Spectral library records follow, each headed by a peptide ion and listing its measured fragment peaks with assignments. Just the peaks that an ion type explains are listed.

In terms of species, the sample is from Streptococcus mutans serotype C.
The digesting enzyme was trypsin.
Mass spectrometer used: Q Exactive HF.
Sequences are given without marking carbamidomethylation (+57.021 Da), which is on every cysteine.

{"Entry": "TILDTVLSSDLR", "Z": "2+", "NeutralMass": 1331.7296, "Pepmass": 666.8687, "ms2": [[175.121,0.256,"y1"],[187.144,1.000,"a2"],[197.128,0.120,"b2-H2O"],[215.139,0.492,"b2"],[288.202,0.400,"y2"],[312.155,0.051,"internal LDT-H2O"],[330.167,0.053,"internal LDT"],[577.290,0.168,"y5"],[690.376,0.355,"y6"],[789.444,0.463,"y7"],[890.493,0.226,"y8"],[1005.519,0.352,"y9"],[1100.590,0.057,"y10-H2O"],[1118.604,0.446,"y10"]]}
Probability correct: 0.90